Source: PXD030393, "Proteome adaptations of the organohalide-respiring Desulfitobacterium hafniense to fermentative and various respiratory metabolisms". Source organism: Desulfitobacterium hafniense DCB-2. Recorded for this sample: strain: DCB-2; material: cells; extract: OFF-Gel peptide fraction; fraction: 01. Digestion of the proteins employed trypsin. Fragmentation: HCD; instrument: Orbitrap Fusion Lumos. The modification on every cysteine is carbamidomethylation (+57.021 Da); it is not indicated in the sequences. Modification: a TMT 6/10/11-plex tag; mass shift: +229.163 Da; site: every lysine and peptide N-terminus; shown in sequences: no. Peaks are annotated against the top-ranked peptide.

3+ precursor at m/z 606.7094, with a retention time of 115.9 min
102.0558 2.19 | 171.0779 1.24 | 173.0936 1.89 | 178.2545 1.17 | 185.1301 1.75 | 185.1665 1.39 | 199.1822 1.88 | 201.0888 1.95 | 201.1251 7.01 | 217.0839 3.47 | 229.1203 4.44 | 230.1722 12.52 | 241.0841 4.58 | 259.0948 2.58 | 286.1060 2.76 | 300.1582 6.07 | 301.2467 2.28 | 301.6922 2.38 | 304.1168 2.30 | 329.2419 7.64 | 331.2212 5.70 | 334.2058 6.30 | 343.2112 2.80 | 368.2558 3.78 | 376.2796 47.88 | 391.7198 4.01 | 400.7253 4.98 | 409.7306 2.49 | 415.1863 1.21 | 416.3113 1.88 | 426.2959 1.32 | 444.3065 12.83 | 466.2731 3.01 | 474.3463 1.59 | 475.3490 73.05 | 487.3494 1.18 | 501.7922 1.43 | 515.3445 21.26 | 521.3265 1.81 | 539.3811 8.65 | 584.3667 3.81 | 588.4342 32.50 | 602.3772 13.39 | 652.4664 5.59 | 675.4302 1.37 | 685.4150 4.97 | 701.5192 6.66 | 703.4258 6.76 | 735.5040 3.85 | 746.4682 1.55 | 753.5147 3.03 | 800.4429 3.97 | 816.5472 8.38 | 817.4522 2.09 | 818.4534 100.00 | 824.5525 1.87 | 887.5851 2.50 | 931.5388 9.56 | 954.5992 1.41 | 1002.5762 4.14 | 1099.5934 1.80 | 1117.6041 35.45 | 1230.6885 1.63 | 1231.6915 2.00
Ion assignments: 376.2796 -> y1 +K, 475.3490 -> y2 +V, 588.4342 -> y3 +L, 701.5192 -> y4 +L, 816.5472 -> y5 +D, 887.5851 -> y6 +A, 331.2212 -> b1 +T, 444.3065 -> b2 +I, 515.3445 -> b3 +A, 602.3772 -> b4 +S, 703.4258 -> b5 +T, 818.4534 -> b6 +D, 931.5388 -> b7 +L, 1002.5762 -> b8 +A, 1117.6041 -> b9 +D, 1230.6885 -> b10 +L, 426.2959 -> b2-H2O, 584.3667 -> b4-H2O, 685.4150 -> b5-H2O, 800.4429 -> b6-H2O, 1099.5934 -> b9-H2O, 416.3113 -> a2, 487.3494 -> a3, 675.4302 -> a5, 185.1301 -> int IA, 201.1251 -> int DL-CO, 217.0839 -> int TD, 229.1203 -> int DL, 286.1060 -> int STD-H2O, 300.1582 -> int DLA, 304.1168 -> int STD, 415.1863 -> int DLAD, 230.1722 -> tag ion, 1231.6915 -> b10 13C
Rank 1: TIASTDLADLLVK - confident, 99%
Modified residues: only the fixed ones; Error: +8.1 ppm; Matched intensity: 83%; Bonds covered: 12 of 12; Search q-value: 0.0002; Species: Desulfitobacterium hafniense; Neutral mass: 1817.106 Da